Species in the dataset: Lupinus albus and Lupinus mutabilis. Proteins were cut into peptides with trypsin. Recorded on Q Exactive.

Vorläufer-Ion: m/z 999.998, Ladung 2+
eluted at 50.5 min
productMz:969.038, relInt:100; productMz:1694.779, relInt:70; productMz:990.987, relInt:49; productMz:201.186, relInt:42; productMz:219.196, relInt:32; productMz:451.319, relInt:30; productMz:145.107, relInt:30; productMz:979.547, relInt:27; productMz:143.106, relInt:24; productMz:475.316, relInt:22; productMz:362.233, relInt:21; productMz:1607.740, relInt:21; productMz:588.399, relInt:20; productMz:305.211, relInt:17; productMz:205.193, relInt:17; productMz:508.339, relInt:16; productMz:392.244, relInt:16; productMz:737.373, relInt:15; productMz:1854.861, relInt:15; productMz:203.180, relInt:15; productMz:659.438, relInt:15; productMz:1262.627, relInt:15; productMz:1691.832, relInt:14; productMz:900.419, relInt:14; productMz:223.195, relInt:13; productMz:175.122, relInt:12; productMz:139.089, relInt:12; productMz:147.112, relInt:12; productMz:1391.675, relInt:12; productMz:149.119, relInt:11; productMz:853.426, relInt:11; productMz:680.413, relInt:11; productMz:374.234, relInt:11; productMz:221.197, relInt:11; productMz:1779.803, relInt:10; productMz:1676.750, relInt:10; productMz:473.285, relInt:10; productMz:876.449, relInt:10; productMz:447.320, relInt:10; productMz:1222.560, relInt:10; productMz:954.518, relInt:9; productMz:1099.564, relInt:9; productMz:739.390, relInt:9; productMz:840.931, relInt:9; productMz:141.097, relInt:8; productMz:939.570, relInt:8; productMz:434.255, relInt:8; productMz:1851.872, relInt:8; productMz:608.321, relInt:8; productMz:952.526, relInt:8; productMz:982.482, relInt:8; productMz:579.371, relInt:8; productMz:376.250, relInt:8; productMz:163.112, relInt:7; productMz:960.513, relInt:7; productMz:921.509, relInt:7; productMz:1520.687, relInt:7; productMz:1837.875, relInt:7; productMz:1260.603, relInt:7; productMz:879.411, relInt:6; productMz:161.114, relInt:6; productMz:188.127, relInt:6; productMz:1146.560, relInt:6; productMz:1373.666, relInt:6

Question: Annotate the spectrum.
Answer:
990.987,prec-H2O 2+
1607.740,y13
305.211,intact tag
392.244,b1
737.373,b4
1262.627,y10
900.419,b5
175.122,y1
1391.675,y11
853.426,y7
473.285,y4
1099.564,y9
739.390,y6
608.321,b3
982.482,y8-H2O
1520.687,y12
1260.603,b8
1146.560,b7
1373.666,y11-H2O

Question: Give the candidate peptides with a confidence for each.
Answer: {"(+304.21)-SSEEYVFNHENLAR": "99%"}

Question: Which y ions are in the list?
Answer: y1, y4, y6, y7, y9, y10, y11, y12 and y13.

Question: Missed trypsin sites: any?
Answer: The peptide contains none.